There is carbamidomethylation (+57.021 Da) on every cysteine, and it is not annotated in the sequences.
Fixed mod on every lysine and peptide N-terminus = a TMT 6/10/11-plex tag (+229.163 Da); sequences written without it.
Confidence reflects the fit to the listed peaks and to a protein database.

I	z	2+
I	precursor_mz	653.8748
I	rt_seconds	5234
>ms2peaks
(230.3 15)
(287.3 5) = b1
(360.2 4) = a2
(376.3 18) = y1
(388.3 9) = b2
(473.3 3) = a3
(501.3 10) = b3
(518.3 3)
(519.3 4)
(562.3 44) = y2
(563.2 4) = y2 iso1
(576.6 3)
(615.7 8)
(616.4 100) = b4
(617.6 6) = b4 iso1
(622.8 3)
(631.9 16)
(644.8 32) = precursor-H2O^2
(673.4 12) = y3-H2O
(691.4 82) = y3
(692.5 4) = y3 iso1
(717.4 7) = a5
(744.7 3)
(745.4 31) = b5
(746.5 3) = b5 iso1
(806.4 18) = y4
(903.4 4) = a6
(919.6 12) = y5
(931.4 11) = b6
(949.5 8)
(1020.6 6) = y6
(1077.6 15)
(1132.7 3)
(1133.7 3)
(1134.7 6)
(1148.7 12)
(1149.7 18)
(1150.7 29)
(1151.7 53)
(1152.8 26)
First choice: GTLDEWK
Estimated probability: 99%
Also possible: nothing close
Elemental formula: C54[13C]8H97N11[15N]2O17; Calculated mass: 1305.7334 Da; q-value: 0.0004; Protein match: dihydropyrimidine dehydrogenase (NADP(+)) (PAPYR_2780, A0ABQ8UP25); Protein's organism: Paratrimastix pyriformis; Precursor neutral mass: 1305.735 Da

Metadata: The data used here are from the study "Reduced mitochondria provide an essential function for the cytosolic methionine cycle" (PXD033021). The sample originates from Paratrimastix pyriformis. Recorded for this sample: material: cells; tmt channels: differential centrifugation subcellular fractions (LOPIT). Digestion: trypsin. Run on Orbitrap Fusion, fragmented with CID. Fragment tolerance: 0.5 m/z.